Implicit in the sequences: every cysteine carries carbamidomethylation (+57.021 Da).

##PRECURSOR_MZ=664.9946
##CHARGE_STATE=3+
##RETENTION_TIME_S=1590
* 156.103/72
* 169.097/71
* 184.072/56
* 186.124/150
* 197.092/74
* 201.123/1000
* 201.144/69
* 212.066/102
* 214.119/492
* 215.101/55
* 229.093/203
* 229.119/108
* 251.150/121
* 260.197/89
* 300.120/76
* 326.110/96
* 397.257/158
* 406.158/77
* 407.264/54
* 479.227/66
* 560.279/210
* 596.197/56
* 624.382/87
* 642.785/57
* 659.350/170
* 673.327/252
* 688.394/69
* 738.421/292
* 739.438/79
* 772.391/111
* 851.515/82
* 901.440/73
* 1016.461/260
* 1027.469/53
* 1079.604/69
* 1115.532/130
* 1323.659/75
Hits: {"DINNNVDENNINNIHLK": "99%"}
Elemental formula: C82H133N27O31
Calculated monoisotopic mass: 1991.9661 Da
Mass error: -2.1 ppm
Intensity explained: 37%
Residues whose order the peaks leave open: D1-I2, N3-V6, D7-E8, N13-I14, L16-K17
Ions assigned: 201.123 -> a2; 229.119 -> b2; 260.197 -> y2; 397.257 -> y3; 624.382 -> y5; 738.421 -> y6; 851.515 -> y7; 1079.604 -> y9; 1323.659 -> y11

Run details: Sample conditions: organism: Plasmodium falciparum. Proteolysis: trypsin. Fragmentation = HCD.